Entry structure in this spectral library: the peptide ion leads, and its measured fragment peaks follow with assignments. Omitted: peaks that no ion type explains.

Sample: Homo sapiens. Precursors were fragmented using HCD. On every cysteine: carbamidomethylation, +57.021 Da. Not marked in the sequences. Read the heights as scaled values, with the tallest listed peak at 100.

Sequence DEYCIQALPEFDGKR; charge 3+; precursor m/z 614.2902
• mz:120.08 intensity:4 annotation:imm. F
• mz:133.04 intensity:9 annotation:imm. C(cam)
• mz:136.08 intensity:48 annotation:imm. Y
• mz:172.11 intensity:3 annotation:y3-NH3++
• mz:175.12 intensity:17 annotation:y1+
• mz:199.11 intensity:8 annotation:PE-CO internal
• mz:200.10 intensity:7 annotation:QA internal
• mz:217.08 intensity:39 annotation:a2+
• mz:227.10 intensity:9 annotation:PE internal
• mz:242.15 intensity:10 annotation:IQ internal
• mz:245.08 intensity:37 annotation:b2+
• mz:246.13 intensity:20 annotation:CI-CO internal
• mz:274.12 intensity:7 annotation:CI internal
• mz:296.11 intensity:4 annotation:YC-CO internal
• mz:313.19 intensity:21 annotation:IQA internal
• mz:324.10 intensity:17 annotation:YC internal
• mz:343.21 intensity:2 annotation:y3-NH3+
• mz:360.23 intensity:35 annotation:y3+
• mz:390.13 intensity:2 annotation:b3-H2O+
• mz:402.18 intensity:11 annotation:CIQ internal
• mz:408.14 intensity:8 annotation:b3+
• mz:424.72 intensity:9 annotation:y7++
• mz:437.18 intensity:4 annotation:YCI internal
• mz:473.22 intensity:9 annotation:CIQA internal
• mz:475.26 intensity:6 annotation:y4+
• mz:489.20 intensity:3 annotation:PEFD internal
• mz:565.24 intensity:3 annotation:YCIQ internal
• mz:568.17 intensity:7 annotation:b4+
• mz:622.33 intensity:19 annotation:y5+
• mz:674.31 intensity:3 annotation:PEFDGK internal
• mz:681.25 intensity:3 annotation:b5+
• mz:751.37 intensity:12 annotation:y6+
• mz:830.41 intensity:3 annotation:y7-H2O+
• mz:831.40 intensity:5 annotation:y7-NH3+
• mz:848.42 intensity:100 annotation:y7+
• mz:880.35 intensity:3 annotation:b7+
• mz:961.51 intensity:13 annotation:y8+
• mz:1032.55 intensity:15 annotation:y9+
• mz:1143.58 intensity:4 annotation:y10-NH3+
• mz:1160.60 intensity:9 annotation:y10+
• mz:1273.69 intensity:3 annotation:y11+
How sure: confident